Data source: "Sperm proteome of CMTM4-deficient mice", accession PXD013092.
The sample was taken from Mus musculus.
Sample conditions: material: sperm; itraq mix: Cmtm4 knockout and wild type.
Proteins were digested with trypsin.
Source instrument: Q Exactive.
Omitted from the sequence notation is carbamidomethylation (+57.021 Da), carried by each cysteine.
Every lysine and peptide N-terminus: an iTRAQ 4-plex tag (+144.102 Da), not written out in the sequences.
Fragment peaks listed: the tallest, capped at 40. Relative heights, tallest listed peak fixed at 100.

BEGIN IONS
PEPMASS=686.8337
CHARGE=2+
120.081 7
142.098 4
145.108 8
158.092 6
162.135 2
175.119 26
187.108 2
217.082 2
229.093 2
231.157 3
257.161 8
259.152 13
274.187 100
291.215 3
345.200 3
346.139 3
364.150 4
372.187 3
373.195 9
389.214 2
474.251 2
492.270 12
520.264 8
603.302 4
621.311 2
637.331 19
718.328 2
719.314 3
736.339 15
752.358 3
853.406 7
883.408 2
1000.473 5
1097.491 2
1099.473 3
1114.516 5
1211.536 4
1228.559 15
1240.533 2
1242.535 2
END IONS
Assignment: NNFTDFTDVR
Assignment confidence: 99%
Elemental formula: C57[13C]3H89N16[15N]O20 | Calculated mass: 1371.6541 Da | Bonds covered: 9 of 9 | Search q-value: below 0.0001 | Protein's organism: Mus musculus | Measured neutral mass: 1371.653 Da | Residues whose order the peaks leave open: none
Interpreted peaks:
y1: 175.119
y2: 274.187
y3: 389.214
y5: 637.331
y6: 752.358
y7: 853.406
y8: 1000.473
y9: 1114.516
b1: 259.152
b2: 373.195
b3: 520.264
b4: 621.311
b5: 736.339
b6: 883.408
b8: 1099.473
y1-NH3: 158.092
y2-NH3: 257.161
y3-NH3: 372.187
y9-NH3: 1097.491
b4-H2O: 603.302
b5-H2O: 718.328
b5-NH3: 719.314
a1: 231.157
a2: 345.200
a3: 492.270
internal TD: 217.082
internal FTD-H2O: 346.139
internal FTD: 364.150
imm F: 120.081
cleaved tag: 145.108